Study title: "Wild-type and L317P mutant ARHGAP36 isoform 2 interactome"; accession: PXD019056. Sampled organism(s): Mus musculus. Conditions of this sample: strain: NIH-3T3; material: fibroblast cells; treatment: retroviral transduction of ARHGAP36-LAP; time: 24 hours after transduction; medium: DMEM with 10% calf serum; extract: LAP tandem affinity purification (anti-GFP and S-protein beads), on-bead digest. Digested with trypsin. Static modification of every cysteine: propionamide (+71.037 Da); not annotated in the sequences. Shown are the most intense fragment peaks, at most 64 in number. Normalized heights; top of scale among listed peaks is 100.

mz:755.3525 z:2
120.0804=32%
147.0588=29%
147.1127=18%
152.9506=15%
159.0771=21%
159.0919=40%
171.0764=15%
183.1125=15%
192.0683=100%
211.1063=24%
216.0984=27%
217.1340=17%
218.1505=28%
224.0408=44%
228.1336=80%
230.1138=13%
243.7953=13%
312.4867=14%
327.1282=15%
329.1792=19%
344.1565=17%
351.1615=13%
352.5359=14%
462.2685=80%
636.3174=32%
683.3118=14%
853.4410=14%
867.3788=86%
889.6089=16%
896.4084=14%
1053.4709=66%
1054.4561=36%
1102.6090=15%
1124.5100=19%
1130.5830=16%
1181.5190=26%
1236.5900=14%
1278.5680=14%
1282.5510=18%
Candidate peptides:
#1 LNTGAWGCCPFAK	very high, 99%
Monoisotopic mass: 1508.6904 Da | Precursor error: +0.0 ppm | Cleavages seen: 9 of 12 | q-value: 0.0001
Annotation:
y1+: 147.1127
y2+: 218.1505
y4+: 462.2685
y5+: 636.3174
y7+: 867.3788
y8+: 1053.4709
y9+: 1124.5100
y10+: 1181.5190
y11+: 1282.5510
b2+: 228.1336
b3+: 329.1792
b2-NH3+: 211.1063
b7-NH3+: 683.3118
int(TG): 159.0771
int(NT): 216.0984
int(TGA): 230.1138
int(NTGA): 344.1565
immonium F: 120.0804
immonium W: 159.0919